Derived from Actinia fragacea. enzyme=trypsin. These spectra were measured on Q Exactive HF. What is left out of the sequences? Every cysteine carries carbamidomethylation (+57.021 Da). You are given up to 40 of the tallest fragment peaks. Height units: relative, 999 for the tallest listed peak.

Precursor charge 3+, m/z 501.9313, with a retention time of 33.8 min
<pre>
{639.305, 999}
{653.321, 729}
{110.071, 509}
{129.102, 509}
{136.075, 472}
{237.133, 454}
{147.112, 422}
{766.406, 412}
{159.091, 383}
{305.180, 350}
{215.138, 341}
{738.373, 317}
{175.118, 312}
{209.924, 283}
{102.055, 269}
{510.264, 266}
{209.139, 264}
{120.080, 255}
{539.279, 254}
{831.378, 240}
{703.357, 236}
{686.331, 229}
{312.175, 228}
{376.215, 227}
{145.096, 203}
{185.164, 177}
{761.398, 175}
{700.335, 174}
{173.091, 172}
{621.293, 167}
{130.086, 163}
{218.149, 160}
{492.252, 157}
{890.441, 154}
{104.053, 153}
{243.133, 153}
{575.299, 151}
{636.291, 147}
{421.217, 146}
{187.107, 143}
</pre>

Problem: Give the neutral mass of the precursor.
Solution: The expression (m/z − 1.00728) × 3 evaluates to 1502.772 Da.

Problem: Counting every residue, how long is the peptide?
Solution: A total of 14 residues.

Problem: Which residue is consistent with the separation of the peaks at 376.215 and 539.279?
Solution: Observed 163.064, residue mass 163.063, matched to tyrosine (Y).

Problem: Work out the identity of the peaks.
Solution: y1 147.112, y2 218.149, y3 305.180, y4 376.215, y5 539.279, y6 653.321, y7 766.406, b2 237.133, b5 510.264, b6 639.305, b7 738.373, y1-H2O 129.102, y1-NH3 130.086, y6-NH3 636.291, b4-H2O 421.217, b5-H2O 492.252, b6-H2O 621.293, a2 209.139, TA-CO internal 145.096, TA internal 173.091, Imm-E 102.055, Imm-H 110.071, Imm-Y 136.075

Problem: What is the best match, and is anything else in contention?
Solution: HVTTAEVLNYASAK
Est. probability: 99%
Other candidates: none close

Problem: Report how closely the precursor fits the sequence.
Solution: Taking 501.9316 as the calculated m/z, the error equals -0.6 ppm.

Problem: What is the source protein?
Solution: Melanotransferrin-like (LOC116303713, A0A6P8IS45, Actinia tenebrosa), residues 232 to 245.

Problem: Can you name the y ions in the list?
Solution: y1, y2, y3, y4, y5, y6 and y7.